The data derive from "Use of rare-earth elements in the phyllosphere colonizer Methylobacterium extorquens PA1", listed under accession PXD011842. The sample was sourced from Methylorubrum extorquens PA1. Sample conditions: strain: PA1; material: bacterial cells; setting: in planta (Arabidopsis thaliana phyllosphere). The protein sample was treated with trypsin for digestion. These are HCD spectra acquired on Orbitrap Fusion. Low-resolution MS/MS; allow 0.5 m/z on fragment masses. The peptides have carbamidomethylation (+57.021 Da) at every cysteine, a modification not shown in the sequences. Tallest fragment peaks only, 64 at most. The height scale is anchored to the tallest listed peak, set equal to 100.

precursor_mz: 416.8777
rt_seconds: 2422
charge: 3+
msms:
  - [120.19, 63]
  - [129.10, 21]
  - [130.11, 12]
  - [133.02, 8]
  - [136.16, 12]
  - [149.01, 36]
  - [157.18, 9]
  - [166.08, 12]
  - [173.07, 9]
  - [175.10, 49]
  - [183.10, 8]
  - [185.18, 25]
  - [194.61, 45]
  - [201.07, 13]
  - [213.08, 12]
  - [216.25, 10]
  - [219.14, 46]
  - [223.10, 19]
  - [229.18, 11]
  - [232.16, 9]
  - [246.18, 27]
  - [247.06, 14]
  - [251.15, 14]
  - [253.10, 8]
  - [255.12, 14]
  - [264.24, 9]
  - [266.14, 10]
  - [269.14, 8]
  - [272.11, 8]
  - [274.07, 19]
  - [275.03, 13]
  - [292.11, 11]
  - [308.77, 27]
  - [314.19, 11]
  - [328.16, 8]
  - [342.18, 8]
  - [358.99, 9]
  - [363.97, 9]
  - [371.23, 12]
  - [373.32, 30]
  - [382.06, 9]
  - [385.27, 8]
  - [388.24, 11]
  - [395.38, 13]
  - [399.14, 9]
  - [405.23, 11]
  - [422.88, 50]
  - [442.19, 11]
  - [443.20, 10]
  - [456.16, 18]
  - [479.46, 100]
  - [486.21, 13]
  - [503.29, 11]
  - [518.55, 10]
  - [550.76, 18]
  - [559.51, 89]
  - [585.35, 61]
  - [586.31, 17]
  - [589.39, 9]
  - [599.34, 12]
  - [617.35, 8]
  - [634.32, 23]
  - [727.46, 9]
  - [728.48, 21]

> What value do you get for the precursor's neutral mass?
Subtract 1.00728 from the m/z and multiply the result by 3: 1247.611 Da.

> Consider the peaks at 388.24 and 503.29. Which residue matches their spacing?
The spacing of 115.05 matches aspartate (D), whose residue mass is 115.03.

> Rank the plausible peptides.
1) MCLVEIDGRR: very high

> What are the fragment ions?
175.10	y1
194.61	y3^2
274.07	b2-18
292.11	b2
371.23	y3-17
373.32	y6^2 or y9^3
388.24	y3
405.23	b3
422.88	y7^2
479.46	y8^2
486.21	b4-18 or y4-17
503.29	y4
559.51	y9^2

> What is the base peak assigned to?
The peak at m/z 479.46 comes from y8^2, that is, the last 8 residues (LVEIDGRR), charge 2+.

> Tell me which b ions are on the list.
b2 and b3.

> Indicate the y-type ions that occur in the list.
y1, y3, y4, y7, y8 and y9.